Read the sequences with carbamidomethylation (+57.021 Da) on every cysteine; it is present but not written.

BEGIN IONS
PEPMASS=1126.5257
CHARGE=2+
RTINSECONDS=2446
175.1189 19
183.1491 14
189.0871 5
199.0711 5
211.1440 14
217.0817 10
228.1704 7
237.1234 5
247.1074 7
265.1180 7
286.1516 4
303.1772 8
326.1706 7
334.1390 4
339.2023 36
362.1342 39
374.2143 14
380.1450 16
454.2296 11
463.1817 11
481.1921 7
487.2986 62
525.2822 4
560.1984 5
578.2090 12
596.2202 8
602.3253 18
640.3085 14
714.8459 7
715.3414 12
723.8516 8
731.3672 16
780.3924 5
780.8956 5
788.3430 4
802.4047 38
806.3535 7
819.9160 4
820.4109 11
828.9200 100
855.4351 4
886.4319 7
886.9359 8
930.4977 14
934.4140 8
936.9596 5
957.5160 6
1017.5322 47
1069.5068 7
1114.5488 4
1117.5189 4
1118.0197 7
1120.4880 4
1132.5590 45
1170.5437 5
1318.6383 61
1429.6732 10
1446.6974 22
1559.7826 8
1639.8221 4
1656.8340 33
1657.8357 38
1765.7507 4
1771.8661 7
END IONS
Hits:
- DTYTDPLQWDSKAEDLAQR | 99%
Calculated mass: 2251.0393 Da
Matched intensity: 96%
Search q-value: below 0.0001
Protein match: Phosphoenolpyruvate carboxykinase (ATP) (pckA, B6EGP7)
Precursor neutral mass: 2251.037 Da
Order not shown by the fragments: D1-T2
Fragment matches: y(1) +R (175.1189); y(2) +Q (303.1772); y(3) +A (374.2143); y(4) +L (487.2986); y(5) +D (602.3253); y(6) +E (731.3672); y(7) +A (802.4047); y(8) +K (930.4977); y(9) +S (1017.5322); y(10) +D (1132.5590); y(11) +W (1318.6383); y(12) +Q (1446.6974); y(12)^2 (723.8516); y(13) +L (1559.7826); y(13)^2 (780.3924); y(14) +P (1656.8340); y(14)^2 (828.9200); y(15) +D (1771.8661); y(15)^2 (886.4319); y(16)^2 +T (936.9596); b(2) +DT (217.0817); b(3) +Y (380.1450); b(4) +T (481.1921); b(5) +D (596.2202); b(7) +PL (806.3535); b(8) +Q (934.4140); b(9) +W (1120.4880); b(15) (1765.7507); y(2)-NH3 (286.1516); y(10)-H2O (1114.5488); y(12)-NH3 (1429.6732); y(12)-H2O^2 (714.8459); y(12)-NH3^2 (715.3414); y(14)-H2O^2 (819.9160); y(14)-NH3^2 (820.4109); b(2)-H2O (199.0711); b(3)-H2O (362.1342); b(4)-H2O (463.1817); b(5)-H2O (578.2090); b(7)-H2O (788.3430); a(2) (189.0871); p-H2O^2 (1117.5189); p-NH3^2 (1118.0197); internal PL-CO (183.1491); internal PL (211.1440); internal TY-CO (237.1234); internal TY-H2O (247.1074); internal TY (265.1180); internal DPL (326.1706); internal PLQ (339.2023); internal DPLQ (454.2296); internal PLQW (525.2822); internal PLQWD (640.3085); y(13)^2 isotope (780.8956); y(15)^2 isotope (886.9359); y(14) isotope (1657.8357)

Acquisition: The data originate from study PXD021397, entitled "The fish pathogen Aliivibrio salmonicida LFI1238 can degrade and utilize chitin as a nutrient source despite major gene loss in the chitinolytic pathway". The sample was prepared from Aliivibrio salmonicida LFI1238. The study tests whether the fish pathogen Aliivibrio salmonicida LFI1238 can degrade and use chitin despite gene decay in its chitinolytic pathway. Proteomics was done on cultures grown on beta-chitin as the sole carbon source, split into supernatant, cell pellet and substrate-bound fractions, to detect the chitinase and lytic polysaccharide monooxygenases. The sample: strain: LFI1238; medium: minimal medium with 1% beta-chitin as sole carbon source; time: mid-exponential phase. Digestion was done with trypsin. Setup: Q Exactive, HCD.